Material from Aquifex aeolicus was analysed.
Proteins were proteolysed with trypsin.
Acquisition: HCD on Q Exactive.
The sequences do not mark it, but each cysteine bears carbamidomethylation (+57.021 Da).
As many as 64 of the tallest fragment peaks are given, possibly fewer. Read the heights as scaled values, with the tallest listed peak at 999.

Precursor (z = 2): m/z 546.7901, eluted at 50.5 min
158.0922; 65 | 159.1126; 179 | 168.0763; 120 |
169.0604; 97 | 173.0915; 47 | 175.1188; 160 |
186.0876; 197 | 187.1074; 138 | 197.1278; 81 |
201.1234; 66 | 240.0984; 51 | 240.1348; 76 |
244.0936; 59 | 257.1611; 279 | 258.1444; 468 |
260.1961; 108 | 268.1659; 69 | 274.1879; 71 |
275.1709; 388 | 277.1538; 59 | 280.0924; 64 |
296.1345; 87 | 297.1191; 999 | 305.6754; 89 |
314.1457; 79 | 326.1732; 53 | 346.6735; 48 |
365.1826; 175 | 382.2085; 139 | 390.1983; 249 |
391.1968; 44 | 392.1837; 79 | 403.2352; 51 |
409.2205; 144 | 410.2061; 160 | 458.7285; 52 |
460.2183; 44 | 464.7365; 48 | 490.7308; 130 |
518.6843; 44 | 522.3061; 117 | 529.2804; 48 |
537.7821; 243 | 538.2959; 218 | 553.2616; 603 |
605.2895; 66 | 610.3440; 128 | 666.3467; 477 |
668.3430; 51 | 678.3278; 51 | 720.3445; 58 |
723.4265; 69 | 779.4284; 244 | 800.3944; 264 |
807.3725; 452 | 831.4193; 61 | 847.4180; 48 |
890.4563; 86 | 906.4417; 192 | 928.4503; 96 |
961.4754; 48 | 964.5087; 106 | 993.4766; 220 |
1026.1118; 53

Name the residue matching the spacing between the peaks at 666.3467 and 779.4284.
The observed gap, 113.0817, agrees with the residue mass of leucine or isoleucine (L/I), 113.0841.

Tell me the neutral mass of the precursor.
Take the m/z, subtract 1.00728, multiply what remains by 2, and you get 1091.566 Da.

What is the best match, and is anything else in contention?
1. QGQLLYDQK	0.99

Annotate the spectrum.
297.1191 [b3-NH3] | 553.2616 [y4] | 666.3467 [y5] | 258.1444 [y2-NH3] | 275.1709 [y2] | 257.1611 [y2-H2O] | 800.3944 [b7-H2O] | 390.1983 [y3] | 779.4284 [y6] | 537.7821 [p-H2O 2+] | 186.0876 [b2] | 410.2061 [b4-NH3] | 409.2205 [b4-H2O] | 168.0763 [b2-H2O] | 522.3061 [b5-H2O] | 964.5087 [y8] | 169.0604 [b2-NH3] | 928.4503 [b8-H2O] | 296.1345 [b3-H2O] | 890.4563 [y7-NH3] | 314.1457 [b3] | 392.1837 [int(LYD)] | 158.0922 [a2] | 277.1538 [int(LY)] | 244.0936 [int(DQ)]

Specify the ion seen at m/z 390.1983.
m/z 390.1983 is labelled y3, which refers to the last 3 residues (DQK), charge 1+.

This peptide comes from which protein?
Porin (aq_1862, O67714), residues 301 to 309.

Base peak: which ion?
The signal at m/z 297.1191 corresponds to b3-NH3, namely the first 3 residues (QGQ), charge 1+ after loss of ammonia.

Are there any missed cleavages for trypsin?
Zero missed sites.